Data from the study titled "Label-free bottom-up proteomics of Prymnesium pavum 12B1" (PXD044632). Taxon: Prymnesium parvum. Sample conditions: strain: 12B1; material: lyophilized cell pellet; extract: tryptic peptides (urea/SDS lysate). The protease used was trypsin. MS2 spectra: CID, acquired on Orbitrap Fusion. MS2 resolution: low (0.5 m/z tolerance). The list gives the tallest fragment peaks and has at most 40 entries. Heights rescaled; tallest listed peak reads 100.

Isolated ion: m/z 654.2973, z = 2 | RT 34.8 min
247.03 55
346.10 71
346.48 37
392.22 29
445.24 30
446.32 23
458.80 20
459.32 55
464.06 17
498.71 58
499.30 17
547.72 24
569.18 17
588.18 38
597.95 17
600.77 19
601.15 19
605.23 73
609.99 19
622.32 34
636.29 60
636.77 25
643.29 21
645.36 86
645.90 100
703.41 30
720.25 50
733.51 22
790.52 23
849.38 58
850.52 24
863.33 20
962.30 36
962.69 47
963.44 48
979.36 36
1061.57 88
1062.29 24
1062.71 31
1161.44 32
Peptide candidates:
1. M(ox)VVIEDC(cam)PNSK (99%)
Modifications: oxidation on M1 and carbamidomethylation on C7
Monoisotopic mass: 1306.5897 Da
Share of listed intensity explained: 49%
Backbone bonds with an ion: 7 of 10
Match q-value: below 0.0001
Protein match: T-complex protein 1 subunit epsilon (AB1Y20_000202, A0AB34K7T6)
Precursor neutral mass: 1306.580 Da
Order not shown by the fragments: M1-V2, P8-S10
What each peak is: 1061.57 is y_9, 645.36 is parent-H2O 2+, 605.23 is y_5, 346.10 is b_3, 849.38 is y_7, 459.32 is b_4, 247.03 is b_2, 720.25 is y_6, 962.69 is y_8, 588.18 is b_5, 1161.44 is b_10, 445.24 is y_4, 703.41 is b_6, 850.52 is y_7 iso1, 863.33 is b_7